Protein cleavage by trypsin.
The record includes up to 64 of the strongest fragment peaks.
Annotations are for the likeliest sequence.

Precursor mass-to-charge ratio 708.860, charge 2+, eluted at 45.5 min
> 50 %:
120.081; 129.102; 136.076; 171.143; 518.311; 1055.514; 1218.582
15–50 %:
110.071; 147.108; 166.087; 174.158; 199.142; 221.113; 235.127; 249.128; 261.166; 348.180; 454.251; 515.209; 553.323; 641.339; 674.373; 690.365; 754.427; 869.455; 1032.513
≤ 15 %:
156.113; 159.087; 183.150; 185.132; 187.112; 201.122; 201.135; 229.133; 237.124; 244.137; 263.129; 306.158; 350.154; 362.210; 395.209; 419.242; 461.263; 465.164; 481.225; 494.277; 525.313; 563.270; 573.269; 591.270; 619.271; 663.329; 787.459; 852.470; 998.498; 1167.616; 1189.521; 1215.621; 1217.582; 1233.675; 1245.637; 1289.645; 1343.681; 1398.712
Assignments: 395.21 -> y_3, 494.28 -> y_4, 641.34 -> y_5, 754.43 -> y_6, 869.46 -> y_7, 998.50 -> y_8, 1055.51 -> y_9, 1218.58 -> y_10, 199.14 -> b_2, 362.21 -> b_3, 465.16 -> int YGED, 120.08 -> F immonium, 136.08 -> Y immonium
What it could be:
  VVYGEDIFVGYR 99%
Matched intensity: 38%
Bonds covered: 8 of 11
Neutral mass: 1415.705 Da